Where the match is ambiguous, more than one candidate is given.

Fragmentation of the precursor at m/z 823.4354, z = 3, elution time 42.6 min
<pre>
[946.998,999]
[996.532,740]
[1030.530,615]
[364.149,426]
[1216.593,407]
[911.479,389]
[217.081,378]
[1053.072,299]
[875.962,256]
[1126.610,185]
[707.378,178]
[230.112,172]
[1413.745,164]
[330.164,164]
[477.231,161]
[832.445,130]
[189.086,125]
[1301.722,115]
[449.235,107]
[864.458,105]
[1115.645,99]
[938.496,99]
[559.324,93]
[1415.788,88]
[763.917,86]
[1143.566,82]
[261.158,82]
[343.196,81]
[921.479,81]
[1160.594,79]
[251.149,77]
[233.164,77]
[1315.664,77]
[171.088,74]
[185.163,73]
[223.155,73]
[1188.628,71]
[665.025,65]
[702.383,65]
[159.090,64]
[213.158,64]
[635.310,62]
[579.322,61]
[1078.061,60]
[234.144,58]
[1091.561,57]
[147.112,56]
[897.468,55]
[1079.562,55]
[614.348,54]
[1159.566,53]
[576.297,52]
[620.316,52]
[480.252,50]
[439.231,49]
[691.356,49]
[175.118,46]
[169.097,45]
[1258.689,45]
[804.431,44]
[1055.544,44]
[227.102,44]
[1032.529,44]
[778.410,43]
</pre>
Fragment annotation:
147.112,y1
234.144,y2
449.235,y4
635.310,y5
1160.594,y10
1413.745,y12
707.378,y12^2
763.917,y13^2
832.445,y14^2
875.962,y15^2
911.479,y16^2
946.998,y17^2
996.532,y18^2
1053.072,y19^2
702.383,y19^3
1126.610,y20^2
217.081,b2
364.149,b3
477.231,b4
576.297,b5
1055.544,b10
1143.566,y10-17
189.086,a2
185.163,internal LV-28
213.158,internal LV
223.155,internal HI-28
227.102,internal PE
230.112,internal AAS
233.164,internal FL-28
251.149,internal HI
261.158,internal FL
330.164,internal ELS
480.252,internal PRPE
159.090,immonium W
Leading candidate: SEFLVAASHIPRPELSVWNTSK
Chance of being right: 0.99
Runners-up: none
Mods: none | Chemical formula: C112H174N30O33 | Theoretical neutral mass: 2467.2860 Da | Precursor error: -0.6 ppm | Observed mass: 2467.284 Da | Stretches of unproven order: S1-E2, P11-R12, P13-V17, N19-T20

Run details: The sample under study is from Arabidopsis thaliana. Proteolysis was carried out with trypsin.